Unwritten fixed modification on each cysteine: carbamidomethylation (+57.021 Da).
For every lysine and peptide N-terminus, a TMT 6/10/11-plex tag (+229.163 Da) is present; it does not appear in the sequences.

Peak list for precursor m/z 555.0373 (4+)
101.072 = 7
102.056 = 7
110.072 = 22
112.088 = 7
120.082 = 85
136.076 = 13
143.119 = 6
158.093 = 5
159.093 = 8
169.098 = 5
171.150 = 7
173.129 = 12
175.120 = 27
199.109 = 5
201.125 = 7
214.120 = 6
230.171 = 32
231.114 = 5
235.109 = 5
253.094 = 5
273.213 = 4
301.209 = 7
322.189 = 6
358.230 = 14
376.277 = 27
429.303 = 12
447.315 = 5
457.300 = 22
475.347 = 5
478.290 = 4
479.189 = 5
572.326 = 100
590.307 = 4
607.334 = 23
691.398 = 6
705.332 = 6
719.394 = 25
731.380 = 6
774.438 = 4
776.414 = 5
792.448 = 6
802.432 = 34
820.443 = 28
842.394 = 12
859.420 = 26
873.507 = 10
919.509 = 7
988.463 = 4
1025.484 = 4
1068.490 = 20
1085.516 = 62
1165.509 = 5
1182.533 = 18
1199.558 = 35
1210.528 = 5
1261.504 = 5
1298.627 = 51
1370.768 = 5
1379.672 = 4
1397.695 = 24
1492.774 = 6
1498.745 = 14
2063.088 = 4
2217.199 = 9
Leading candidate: AGVDFTVVNPEHDERFR
Match probability: 0.99
Modifications: only the fixed ones
Explained intensity: 82%
Backbone bonds with an ion: 15 of 16
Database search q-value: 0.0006
From protein: Malic enzyme (NAD-binding) (maeA, Q0K6Z3)
Position in protein: 510-526
Precursor neutral mass: 2216.120 Da
Residues the ladder does not order: H12-D13
Fragment annotation: 572.33 is b4+ | 120.08 is imm(F) | 1085.52 is y8+ | 1298.63 is y10+ | 1199.56 is y9+ | 802.43 is b6-H2O+ | 230.17 is intact tag | 820.44 is b6+ | 175.12 is y1+ | 859.42 is y6+ | 719.39 is b5+ | 1397.70 is y11+ | 607.33 is y4+ | 110.07 is imm(H) | 457.30 is b3+ | 1068.49 is y8-NH3+ | 1182.53 is y9-NH3+ | 1498.75 is y12+ | 358.23 is b2+ | 173.13 is int. TV-CO | 842.39 is y6-NH3+ | 429.30 is a3+ | 112.09 is imm(R-NH3) | 919.51 is b7+ | 301.21 is b1+ | 201.13 is int. TV | 102.06 is imm(E) | 705.33 is y5-NH3+ | 214.12 is int. VN | 691.40 is a5+ | 322.19 is y2+ | 792.45 is a6+ | 253.09 is int. HD | 479.19 is int. PEHD | 158.09 is y1-NH3+ | 590.31 is y4-NH3+ | 478.29 is y3+ | 273.21 is a1+ | 988.46 is y7+

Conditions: Derived from Cupriavidus necator H16. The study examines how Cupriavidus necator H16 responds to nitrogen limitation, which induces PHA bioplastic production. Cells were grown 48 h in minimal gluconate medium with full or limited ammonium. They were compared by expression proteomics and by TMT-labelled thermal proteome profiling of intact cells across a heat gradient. Sample conditions: strain: H16; material: cells. Digest: trypsin. Instrument = Q Exactive. The software merged each recognised isotope cluster into one peak at charge 1.